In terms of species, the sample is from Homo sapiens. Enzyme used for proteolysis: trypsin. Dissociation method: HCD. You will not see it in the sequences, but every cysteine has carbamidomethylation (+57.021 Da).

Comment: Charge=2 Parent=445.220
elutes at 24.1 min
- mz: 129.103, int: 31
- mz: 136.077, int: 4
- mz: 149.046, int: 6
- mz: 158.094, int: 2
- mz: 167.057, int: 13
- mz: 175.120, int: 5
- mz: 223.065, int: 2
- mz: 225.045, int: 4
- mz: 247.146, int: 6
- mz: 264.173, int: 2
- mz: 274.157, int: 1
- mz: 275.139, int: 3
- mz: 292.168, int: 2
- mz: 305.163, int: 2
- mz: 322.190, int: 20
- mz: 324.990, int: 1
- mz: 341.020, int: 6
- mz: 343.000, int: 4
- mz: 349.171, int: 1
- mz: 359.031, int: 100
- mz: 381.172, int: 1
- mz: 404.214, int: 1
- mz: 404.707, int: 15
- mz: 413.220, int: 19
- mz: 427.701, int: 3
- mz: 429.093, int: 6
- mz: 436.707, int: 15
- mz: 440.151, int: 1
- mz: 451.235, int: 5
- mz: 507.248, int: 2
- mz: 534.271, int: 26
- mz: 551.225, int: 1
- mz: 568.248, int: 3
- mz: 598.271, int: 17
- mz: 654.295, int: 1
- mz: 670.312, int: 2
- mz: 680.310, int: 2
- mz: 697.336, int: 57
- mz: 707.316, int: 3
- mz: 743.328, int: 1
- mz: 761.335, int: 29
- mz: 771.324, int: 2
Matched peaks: 136.077 -> imm. Y; 158.094 -> y1-NH3; 175.120 -> y1; 264.173 -> a2; 274.157 -> b2-H2O; 275.139 -> b2-NH3; 292.168 -> b2; 305.163 -> y2-NH3; 322.190 -> y2; 349.171 -> y5-CH4SO 2+; 381.172 -> y5 2+; 413.220 -> prec-CH4SO 2+; 436.707 -> prec-NH3 2+; 440.151 -> int YM(ox)E; 451.235 -> y3; 534.271 -> y4-CH4SO; 551.225 -> b4-NH3; 568.248 -> b4; 598.271 -> y4; 697.336 -> y5-CH4SO; 743.328 -> y5-H2O; 761.335 -> y5
Sequence: KYM(ox)EFR (very high, 99%)
Mods: oxidation on M3
Backbone bonds with an ion: 5 of 5
Protein's organism: Homo sapiens
Observed mass: 888.425 Da
Order taken from the database: none